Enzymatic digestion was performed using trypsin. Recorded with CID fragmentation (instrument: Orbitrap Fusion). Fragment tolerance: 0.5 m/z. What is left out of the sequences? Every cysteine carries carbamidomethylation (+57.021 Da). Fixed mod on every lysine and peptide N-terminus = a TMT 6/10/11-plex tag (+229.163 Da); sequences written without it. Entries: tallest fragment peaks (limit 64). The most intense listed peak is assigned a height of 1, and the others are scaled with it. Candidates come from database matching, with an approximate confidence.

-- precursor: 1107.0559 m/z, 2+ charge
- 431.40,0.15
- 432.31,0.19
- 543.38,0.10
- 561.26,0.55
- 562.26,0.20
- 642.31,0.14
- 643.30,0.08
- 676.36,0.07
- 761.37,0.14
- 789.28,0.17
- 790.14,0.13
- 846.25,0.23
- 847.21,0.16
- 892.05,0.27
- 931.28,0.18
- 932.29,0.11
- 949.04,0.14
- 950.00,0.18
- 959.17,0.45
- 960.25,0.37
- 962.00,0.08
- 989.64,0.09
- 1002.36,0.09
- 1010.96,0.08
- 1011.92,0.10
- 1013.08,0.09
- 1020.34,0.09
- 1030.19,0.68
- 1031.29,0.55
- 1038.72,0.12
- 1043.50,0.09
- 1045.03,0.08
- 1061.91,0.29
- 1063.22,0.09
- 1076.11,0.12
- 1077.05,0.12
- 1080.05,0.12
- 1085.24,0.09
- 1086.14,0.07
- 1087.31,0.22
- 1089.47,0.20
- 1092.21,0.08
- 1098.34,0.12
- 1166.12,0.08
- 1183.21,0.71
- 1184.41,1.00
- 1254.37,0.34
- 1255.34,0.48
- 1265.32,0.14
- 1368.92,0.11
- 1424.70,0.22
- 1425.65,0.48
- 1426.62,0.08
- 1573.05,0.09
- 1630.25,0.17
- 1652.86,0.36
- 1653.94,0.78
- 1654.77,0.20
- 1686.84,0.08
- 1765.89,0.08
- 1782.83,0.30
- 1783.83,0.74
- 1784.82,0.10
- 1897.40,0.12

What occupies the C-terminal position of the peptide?
R = arginine.

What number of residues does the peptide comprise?
19 residues.

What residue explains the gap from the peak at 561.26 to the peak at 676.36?
gap=115.10; residue=aspartate (D); residue mass=115.03

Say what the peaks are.
431.40 = b2; 432.31 = y4; 561.26 = y5; 562.26 = y5 iso1; 642.31 = b5; 676.36 = y6; 761.37 = a6; 789.28 = b6 or y7; 846.25 = b7; 847.21 = b7 iso1; 892.05 = y17^2; 949.04 = y18^2; 1010.96 = b18-H2O^2; 1098.34 = precursor-H2O^2; 1183.21 = y10; 1254.37 = y11; 1424.70 = y13 or b12; 1652.86 = b14; 1765.89 = y17-NH3; 1782.83 = y17

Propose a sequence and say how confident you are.
#1 SNPGGFGIAPHCLDEGTVR - very high